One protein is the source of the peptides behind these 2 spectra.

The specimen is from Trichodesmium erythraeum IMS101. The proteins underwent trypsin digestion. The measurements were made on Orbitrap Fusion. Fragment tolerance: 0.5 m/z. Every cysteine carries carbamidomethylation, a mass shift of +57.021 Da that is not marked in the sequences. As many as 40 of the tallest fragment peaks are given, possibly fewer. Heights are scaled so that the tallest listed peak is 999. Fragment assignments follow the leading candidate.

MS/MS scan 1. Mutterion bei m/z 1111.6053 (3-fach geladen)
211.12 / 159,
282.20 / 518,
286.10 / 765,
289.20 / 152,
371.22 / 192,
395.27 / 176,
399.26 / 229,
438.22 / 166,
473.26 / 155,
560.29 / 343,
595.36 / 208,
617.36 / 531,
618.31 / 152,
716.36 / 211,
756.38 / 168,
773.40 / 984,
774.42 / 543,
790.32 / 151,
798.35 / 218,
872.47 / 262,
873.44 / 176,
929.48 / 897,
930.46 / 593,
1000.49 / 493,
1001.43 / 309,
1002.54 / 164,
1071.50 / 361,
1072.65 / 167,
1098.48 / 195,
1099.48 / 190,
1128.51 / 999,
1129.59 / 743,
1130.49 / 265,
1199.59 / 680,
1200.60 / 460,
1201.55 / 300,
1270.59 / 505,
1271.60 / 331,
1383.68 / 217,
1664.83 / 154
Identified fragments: 286.10 is b3 | 289.20 is y2 | 371.22 is a4 | 399.26 is b4 | 473.26 is y4 | 560.29 is y5 | 595.36 is b6 | 617.36 is y6 | 618.31 is y6 M+1 | 716.36 is y7 | 756.38 is y8-NH3 | 773.40 is y8 | 774.42 is y8 M+1 | 872.47 is y9 | 873.44 is y9 M+1 | 929.48 is y10 | 930.46 is y10 M+1 | 1000.49 is y11 | 1001.43 is y11 M+1 | 1071.50 is y12 | 1072.65 is y12 M+1 | 1128.51 is y13 | 1129.59 is y13 M+1 | 1199.59 is y14 | 1200.60 is y14 M+1 | 1270.59 is y15 | 1271.60 is y15 M+1 | 1383.68 is y16 | 1664.83 is y19
Sequences that fit:
* AVDIPVLCASGISNVTAPLAIAAGAAGVGVGSAINR - 99%

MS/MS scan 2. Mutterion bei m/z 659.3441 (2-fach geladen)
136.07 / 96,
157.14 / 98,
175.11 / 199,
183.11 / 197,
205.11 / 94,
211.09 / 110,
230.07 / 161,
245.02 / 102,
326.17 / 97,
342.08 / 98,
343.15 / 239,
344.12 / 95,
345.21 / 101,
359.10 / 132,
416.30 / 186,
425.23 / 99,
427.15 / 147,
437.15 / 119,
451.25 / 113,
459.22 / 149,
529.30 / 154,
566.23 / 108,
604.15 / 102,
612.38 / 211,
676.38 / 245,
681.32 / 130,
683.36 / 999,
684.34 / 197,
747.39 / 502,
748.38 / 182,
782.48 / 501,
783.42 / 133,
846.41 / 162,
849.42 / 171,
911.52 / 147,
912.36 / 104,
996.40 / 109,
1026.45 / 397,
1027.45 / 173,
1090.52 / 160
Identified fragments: 157.14 is y1-H2O | 175.11 is y1 | 211.09 is b2-NH3 | 326.17 is b3-NH3 | 343.15 is b3 | 345.21 is y3 | 416.30 is y4 | 529.30 is y5 | 676.38 is y6 | 747.39 is y7 | 748.38 is y7 M+1 | 846.41 is y8 | 1026.45 is b10-H2O | 1090.52 is y10
Sequences that fit:
* LNDEVAM[+15.9949]IAAVR - 99%

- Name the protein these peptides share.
  DUF561 domain-containing protein (Tery_4571, Q10W27).

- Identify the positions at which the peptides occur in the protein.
  AVDIPVLCASGISNVTAPLAIAAGAAGVGVGSAINR (186-221), LNDEVAMIAAVR (222-233).

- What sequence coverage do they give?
  19% of the sequence (48 out of 252 residues).